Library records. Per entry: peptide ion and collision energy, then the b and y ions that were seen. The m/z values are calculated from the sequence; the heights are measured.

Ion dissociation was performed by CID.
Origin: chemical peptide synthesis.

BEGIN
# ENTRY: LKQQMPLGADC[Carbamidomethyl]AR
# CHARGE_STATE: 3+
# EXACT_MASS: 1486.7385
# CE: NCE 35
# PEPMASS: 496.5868
mass/charge           relative abundance    Annotation
175.119               67                    y(1)
203.597               8                     y(3)^2
242.186               65                    b(2)
246.156               24                    y(2)
261.110               55                    y(4)^2
296.629               63                    y(5)^2
315.176               80                    b(5)^2
325.140               100                   y(6)^2
363.702               102                   b(6)^2
370.245               51                    b(3)
381.682               30                    y(7)^2
406.187               320                   y(3)
420.244               314                   b(7)^2
430.208               999                   y(8)^2
448.755               91                    b(8)^2
521.214               328                   y(4)
541.787               80                    b(10)^2
592.251               161                   y(5)
623.787               66                    y(11)^2
629.344               391                   b(5)
649.272               824                   y(6)
657.321               35                    b(12)^2
687.834               79                    y(12)^2
726.397               23                    b(6)
762.356               103                   y(7)
839.481               82                    b(7)
859.409               120                   y(8)
896.502               15                    b(8)
1082.566              2                     b(10)
END

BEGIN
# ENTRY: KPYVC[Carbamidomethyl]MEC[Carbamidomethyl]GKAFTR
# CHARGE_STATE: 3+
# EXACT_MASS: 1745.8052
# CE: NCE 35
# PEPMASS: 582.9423
mass/charge           relative abundance    Annotation
175.119               6                     y(1)
195.113               1                     b(3)^2
212.121               1                     y(3)^2
226.155               30                    b(2)
247.640               2                     y(4)^2
276.167               10                    y(2)
311.687               9                     y(5)^2
324.662               3                     b(5)^2
340.198               12                    y(6)^2
389.218               10                    b(3)
390.183               4                     b(6)^2
420.213               101                   y(7)^2
423.235               54                    y(3)
454.704               10                    b(7)^2
484.735               12                    y(8)^2
488.287               24                    b(4)
494.272               142                   y(4)
534.719               11                    b(8)^2
550.255               62                    y(9)^2
563.230               10                    b(9)^2
622.367               65                    y(5)
627.277               14                    b(10)^2
630.270               187                   y(10)^2
648.317               19                    b(5)
662.796               10                    b(11)^2
679.804               206                   y(11)^2
736.330               11                    b(12)^2
761.336               315                   y(12)^2
779.358               16                    b(6)
786.854               11                    b(13)^2
809.862               999                   y(13)^2
839.419               48                    y(7)
908.400               43                    b(7)
968.462               23                    y(8)
1068.431              12                    b(8)
1099.502              18                    y(9)
1125.453              20                    b(9)
1253.548              1                     b(10)
1259.533              19                    y(10)
1324.585              1                     b(11)
1358.601              4                     y(11)
END

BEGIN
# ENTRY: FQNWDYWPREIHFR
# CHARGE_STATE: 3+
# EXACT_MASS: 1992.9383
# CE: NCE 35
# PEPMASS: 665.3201
mass/charge           relative abundance    Annotation
230.127               3                     y(3)^2
276.134               87                    b(2)
322.187               4                     y(2)
351.190               2                     y(5)^2
390.177               26                    b(3)
429.241               12                    y(6)^2
459.246               14                    y(3)
477.767               66                    y(7)^2
570.807               46                    y(8)^2
572.330               12                    y(4)
576.257               29                    b(4)
647.294               144                   b(9)^2
652.338               170                   y(9)^2
691.283               24                    b(5)
701.373               6                     y(5)
709.852               57                    y(10)^2
711.815               13                    b(10)^2
768.357               5                     b(11)^2
802.891               179                   y(11)^2
854.347               10                    b(6)
857.474               7                     y(6)
859.913               999                   y(12)^2
910.421               13                    b(13)^2
923.942               40                    y(13)^2
954.527               7                     y(7)
1040.426              6                     b(7)
1137.479              1                     b(8)
1140.606              2                     y(8)
1303.669              1                     y(9)
1418.696              1                     y(10)
END

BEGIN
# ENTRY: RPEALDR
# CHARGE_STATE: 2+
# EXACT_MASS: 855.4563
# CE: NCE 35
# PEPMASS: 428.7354
mass/charge           relative abundance    Annotation
175.119               983                   y(1)
227.624               25                    b(4)^2
254.161               301                   b(2)
284.166               21                    b(5)^2
290.146               19                    y(2)
302.158               40                    y(5)^2
350.685               999                   y(6)^2
383.204               180                   b(3)
403.230               140                   y(3)
454.241               22                    b(4)
474.267               44                    y(4)
567.325               17                    b(5)
603.310               36                    y(5)
682.352               178                   b(6)
700.362               116                   y(6)
END

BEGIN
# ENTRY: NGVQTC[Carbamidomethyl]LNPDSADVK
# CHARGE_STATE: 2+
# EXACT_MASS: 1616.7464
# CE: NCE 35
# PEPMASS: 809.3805
mass/charge           relative abundance    Annotation
246.181               35                    y(2)
271.140               143                   b(3)
361.208               77                    y(3)
399.199               40                    b(4)
423.204               6                     y(8)^2
432.245               55                    y(4)
479.746               4                     y(9)^2
500.246               49                    b(5)
519.277               112                   y(5)
610.285               14                    y(11)^2
634.304               57                    y(6)
660.277               66                    b(6)
674.314               289                   y(12)^2
723.848               73                    y(13)^2
731.357               999                   y(7)
752.359               84                    y(14)^2
773.361               154                   b(7)
845.400               628                   y(8)
887.404               279                   b(8)
958.484               308                   y(9)
984.457               14                    b(9)
1099.484              83                    b(10)
1118.515              389                   y(10)
1186.516              46                    b(11)
1219.562              570                   y(11)
1257.553              61                    b(12)
1347.621              324                   y(12)
1372.580              140                   b(13)
1446.689              2                     y(13)
1471.648              104                   b(14)
END

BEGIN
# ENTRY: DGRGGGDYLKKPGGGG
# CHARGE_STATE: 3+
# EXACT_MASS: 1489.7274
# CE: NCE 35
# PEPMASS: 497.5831
mass/charge           relative abundance    Annotation
173.056               5                     b(2)
190.082               6                     y(3)
193.593               1                     b(4)^2
222.104               3                     b(5)^2
236.629               1                     y(6)^2
247.104               13                    y(4)
300.677               102                   y(7)^2
308.128               14                    b(7)^2
329.157               23                    b(3)
344.156               252                   y(5)
357.219               158                   y(8)^2
386.178               7                     b(4)
389.659               39                    b(8)^2
438.751               999                   y(9)^2
443.200               14                    b(5)
446.201               15                    b(9)^2
472.251               438                   y(6)
500.221               42                    b(6)
510.249               6                     b(10)^2
524.775               7                     y(11)^2
553.285               12                    y(12)^2
574.296               51                    b(11)^2
600.346               800                   y(7)
615.248               949                   b(7)
622.823               25                    b(12)^2
651.333               25                    b(13)^2
659.847               3                     y(14)^2
679.844               41                    b(14)^2
688.357               4                     y(15)^2
708.355               13                    b(15)^2
713.430               134                   y(8)
778.311               440                   b(8)
876.494               9                     y(9)
891.396               174                   b(9)
1019.490              17                    b(10)
1048.542              1                     y(11)
END

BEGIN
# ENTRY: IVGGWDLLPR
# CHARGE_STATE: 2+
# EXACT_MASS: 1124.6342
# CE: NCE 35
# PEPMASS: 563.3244
mass/charge           relative abundance    Annotation
175.119               11                    y(1)
213.160               146                   b(2)
270.181               20                    b(3)
272.172               209                   y(2)
327.203               18                    b(4)
385.256               121                   y(3)
400.227               16                    y(6)^2
428.737               3                     y(7)^2
457.248               27                    y(8)^2
498.340               63                    y(4)
506.782               106                   y(9)^2
513.282               58                    b(5)
613.367               152                   y(5)
628.309               41                    b(6)
741.393               80                    b(7)
799.446               80                    y(6)
854.477               170                   b(8)
856.468               59                    y(7)
913.489               999                   y(8)
951.530               6                     b(9)
1012.557              27                    y(9)
END

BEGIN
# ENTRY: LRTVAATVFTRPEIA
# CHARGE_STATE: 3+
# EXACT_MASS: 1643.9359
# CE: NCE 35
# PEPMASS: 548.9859
mass/charge           relative abundance    Annotation
186.124               4                     b(3)^2
203.139               55                    y(2)
270.192               101                   b(2)
271.176               52                    b(5)^2
293.171               3                     y(5)^2
306.695               7                     b(6)^2
332.182               15                    y(3)
343.695               20                    y(6)^2
357.219               53                    b(7)^2
371.240               37                    b(3)
406.753               440                   b(8)^2
417.229               271                   y(7)^2
429.234               506                   y(4)
466.764               132                   y(8)^2
470.309               38                    b(4)
480.287               200                   b(9)^2
530.811               191                   b(10)^2
541.346               48                    b(5)
585.336               175                   y(5)
588.325               7                     y(11)^2
608.862               671                   b(11)^2
612.383               70                    b(6)
657.388               25                    b(12)^2
686.383               299                   y(6)
688.383               17                    y(13)^2
713.430               275                   b(7)
721.909               292                   b(13)^2
766.433               23                    y(14)^2
778.451               999                   b(14)^2
812.499               191                   b(8)
833.452               583                   y(7)
932.520               12                    y(8)
959.567               6                     b(9)
1033.568              1                     y(9)
1060.615              1                     b(10)
1104.605              1                     y(10)
END

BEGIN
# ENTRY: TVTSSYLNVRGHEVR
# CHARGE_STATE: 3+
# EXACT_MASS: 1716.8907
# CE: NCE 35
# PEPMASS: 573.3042
mass/charge           relative abundance    Annotation
175.119               2                     y(1)
201.123               49                    b(2)
202.119               4                     y(3)^2
270.648               1                     y(4)^2
274.187               23                    y(2)
299.159               1                     y(5)^2
302.171               10                    b(3)
377.209               4                     y(6)^2
389.203               3                     b(4)
403.230               3                     y(3)
476.235               3                     b(5)
483.765               11                    y(8)^2
540.289               17                    y(4)
540.307               17                    y(9)^2
561.301               66                    b(10)^2
589.812               5                     b(11)^2
597.310               3                     y(5)
621.839               41                    y(10)^2
658.341               2                     b(12)^2
665.355               53                    y(11)^2
708.871               99                    y(12)^2
722.863               18                    b(13)^2
752.383               5                     b(7)
753.411               2                     y(6)
759.395               999                   y(13)^2
772.397               3                     b(14)^2
808.929               5                     y(14)^2
866.425               1                     b(8)
965.494               1                     b(9)
966.523               1                     y(8)
1121.595              1                     b(10)
1178.616              1                     b(11)
END

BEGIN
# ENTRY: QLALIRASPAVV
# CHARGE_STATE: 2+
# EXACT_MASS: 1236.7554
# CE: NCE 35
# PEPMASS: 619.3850
mass/charge           relative abundance    Annotation
217.155               25                    y(2)
242.150               27                    b(2)
288.192               2                     y(3)
313.187               29                    b(3)
348.232               1                     b(6)^2
385.245               211                   y(4)
426.271               44                    b(4)
427.266               12                    b(8)^2
463.295               4                     y(9)^2
472.277               28                    y(5)
475.793               8                     b(9)^2
511.311               130                   b(10)^2
539.355               37                    b(5)
543.314               26                    y(6)
555.356               5                     y(11)^2
560.846               999                   b(11)^2
695.456               41                    b(6)
699.415               63                    y(7)
766.493               30                    b(7)
812.499               79                    y(8)
853.525               302                   b(8)
925.583               46                    y(9)
950.578               1                     b(9)
996.620               92                    y(10)
1021.615              51                    b(10)
1109.704              2                     y(11)
1120.684              11                    b(11)
END

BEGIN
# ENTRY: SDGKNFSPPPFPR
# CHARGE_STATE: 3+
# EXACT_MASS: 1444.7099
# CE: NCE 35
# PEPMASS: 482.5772
mass/charge           relative abundance    Annotation
175.119               4                     y(1)
203.066               18                    b(2)
210.124               1                     y(3)^2
258.650               5                     y(4)^2
260.088               8                     b(3)
272.172               2                     y(2)
307.176               45                    y(5)^2
325.151               10                    b(6)^2
355.703               999                   y(6)^2
368.667               143                   b(7)^2
388.183               2                     b(4)
399.219               19                    y(7)^2
417.193               138                   b(8)^2
419.240               5                     y(3)
465.719               72                    b(9)^2
472.753               25                    y(8)^2
502.226               1                     b(5)
514.246               2                     b(10)^2
516.293               101                   y(4)
529.775               2                     y(9)^2
593.822               5                     y(10)^2
613.346               176                   y(5)
622.333               108                   y(11)^2
636.306               3                     b(12)^2
649.294               14                    b(6)
679.846               3                     y(12)^2
710.398               167                   y(6)
736.326               316                   b(7)
797.430               1                     y(7)
833.379               8                     b(8)
1058.542              1                     y(9)
END

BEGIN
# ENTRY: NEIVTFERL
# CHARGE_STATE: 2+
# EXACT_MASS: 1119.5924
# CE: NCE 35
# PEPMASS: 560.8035
mass/charge           relative abundance    Annotation
244.093               327                   b(2)
288.203               61                    y(2)
333.184               1                     y(5)^2
357.177               844                   b(3)
382.719               2                     y(6)^2
417.246               143                   y(3)
439.261               61                    y(7)^2
456.245               413                   b(4)
495.256               766                   b(8)^2
564.314               1                     y(4)
665.362               706                   y(5)
704.361               31                    b(6)
764.430               999                   y(6)
833.404               26                    b(7)
877.514               562                   y(7)
989.505               15                    b(8)
1006.557              2                     y(8)
END

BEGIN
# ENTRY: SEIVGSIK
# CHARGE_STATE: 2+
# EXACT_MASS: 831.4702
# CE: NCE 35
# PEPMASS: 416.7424
mass/charge           relative abundance    Annotation
147.113               8                     y(1)
217.082               590                   b(2)
252.163               2                     y(5)^2
260.197               8                     y(2)
308.705               18                    y(6)^2
330.166               220                   b(3)
347.229               17                    y(3)
373.226               4                     y(7)^2
404.250               216                   y(4)
429.234               63                    b(4)
486.256               8                     b(5)
503.319               393                   y(5)
573.288               8                     b(6)
616.403               999                   y(6)
686.372               8                     b(7)
745.445               7                     y(7)
END

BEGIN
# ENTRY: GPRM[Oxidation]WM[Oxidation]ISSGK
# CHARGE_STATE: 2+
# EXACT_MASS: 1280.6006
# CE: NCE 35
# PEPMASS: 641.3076
mass/charge           relative abundance    Annotation
204.134               123                   y(2)
246.145               33                    y(5)^2
291.166               489                   y(3)
311.183               220                   b(3)
378.198               797                   y(4)
396.170               202                   b(6)^2
458.218               85                    b(4)
486.220               89                    y(8)^2
491.282               544                   y(5)
496.228               214                   b(8)^2
564.270               301                   y(9)^2
568.255               371                   b(10)^2
612.797               999                   y(10)^2
644.297               39                    b(5)
791.333               375                   b(6)
824.397               107                   y(7)
904.417               777                   b(7)
971.432               156                   y(8)
991.449               381                   b(8)
1078.481              346                   b(9)
1127.534              94                    y(9)
1135.502              440                   b(10)
END